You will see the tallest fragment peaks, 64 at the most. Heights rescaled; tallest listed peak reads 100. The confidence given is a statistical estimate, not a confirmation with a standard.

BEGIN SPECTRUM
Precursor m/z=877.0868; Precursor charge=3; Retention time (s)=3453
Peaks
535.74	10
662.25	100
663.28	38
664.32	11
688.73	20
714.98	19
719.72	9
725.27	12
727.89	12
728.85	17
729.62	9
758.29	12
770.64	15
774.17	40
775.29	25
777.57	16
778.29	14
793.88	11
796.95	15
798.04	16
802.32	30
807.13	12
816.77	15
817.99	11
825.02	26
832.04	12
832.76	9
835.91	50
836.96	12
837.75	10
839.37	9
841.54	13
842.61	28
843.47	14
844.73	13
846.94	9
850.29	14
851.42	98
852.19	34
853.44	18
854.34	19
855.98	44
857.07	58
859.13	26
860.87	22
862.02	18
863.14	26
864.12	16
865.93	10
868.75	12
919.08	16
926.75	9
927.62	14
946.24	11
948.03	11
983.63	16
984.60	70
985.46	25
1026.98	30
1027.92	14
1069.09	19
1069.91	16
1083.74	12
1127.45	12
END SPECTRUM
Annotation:
662.25  y5
663.28  y5 M+1
793.88  y12(2+)
919.08  y14(2+)
983.63  y15(2+)
984.60  b17(2+)
1026.98  y16(2+)
1083.74  y17(2+)
Candidates, best first:
- GTFASLSELHC[Carbamidomethyl]DKLH[Carbamidomethyl]VDPENFR: 0.30
- another sequence or form: 0.70
Precursor neutral mass: 2628.239 Da

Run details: Digestion: trypsin. How were the ions fragmented? By CID. The fragment scans are low resolution (about ±0.5 m/z).